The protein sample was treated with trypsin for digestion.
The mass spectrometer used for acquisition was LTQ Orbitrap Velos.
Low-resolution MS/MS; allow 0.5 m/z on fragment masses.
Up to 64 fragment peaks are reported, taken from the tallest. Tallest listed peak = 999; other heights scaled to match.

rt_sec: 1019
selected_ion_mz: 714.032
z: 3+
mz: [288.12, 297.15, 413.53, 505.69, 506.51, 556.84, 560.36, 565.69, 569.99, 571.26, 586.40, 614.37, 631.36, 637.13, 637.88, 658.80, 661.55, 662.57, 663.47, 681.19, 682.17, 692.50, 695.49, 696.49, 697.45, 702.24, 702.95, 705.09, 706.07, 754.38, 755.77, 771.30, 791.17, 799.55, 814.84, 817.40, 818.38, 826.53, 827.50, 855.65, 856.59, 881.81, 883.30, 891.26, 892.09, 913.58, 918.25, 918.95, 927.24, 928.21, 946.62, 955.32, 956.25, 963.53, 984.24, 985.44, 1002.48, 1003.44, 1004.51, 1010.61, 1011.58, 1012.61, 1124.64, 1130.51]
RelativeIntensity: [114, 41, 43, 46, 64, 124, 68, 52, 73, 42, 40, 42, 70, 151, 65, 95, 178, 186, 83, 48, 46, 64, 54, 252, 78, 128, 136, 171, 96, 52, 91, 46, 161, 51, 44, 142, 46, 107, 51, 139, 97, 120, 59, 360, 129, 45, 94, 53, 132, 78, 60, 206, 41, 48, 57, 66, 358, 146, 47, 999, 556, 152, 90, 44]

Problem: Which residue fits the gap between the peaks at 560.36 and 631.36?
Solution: Peak-to-peak difference 71.00; matches alanine (A), residue mass 71.04.

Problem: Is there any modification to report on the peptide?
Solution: Yes, it carries carbamidomethylation on C1.

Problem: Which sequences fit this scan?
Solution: C(cam)AKAEAGEGQKPSPAQLELR
Match probability: 0.99

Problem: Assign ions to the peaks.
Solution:
288.12	y2
556.84	b11-H2O²⁺
560.36	b5
631.36	b6
637.13	y18³⁺
662.57	y12²⁺
755.77	y14²⁺
791.17	y15²⁺
817.40	b8
818.38	b8 13C
826.53	y7
827.50	y7 13C
855.65	y16²⁺
891.26	y17²⁺
913.58	y8
927.24	b18²⁺
955.32	y18²⁺
985.44	b10-NH3
1002.48	b10
1003.44	b10 13C
1010.61	y9
1011.58	y9 13C
1130.51	b11

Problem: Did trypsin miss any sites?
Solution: Number missed: 1, directly after K3.

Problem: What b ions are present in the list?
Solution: b5, b6, b8, b10, b11 and b18.

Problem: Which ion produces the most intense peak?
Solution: The peak at m/z 1010.61 belongs to y9, i.e. the last 9 residues (PSPAQLELR), charge 1+.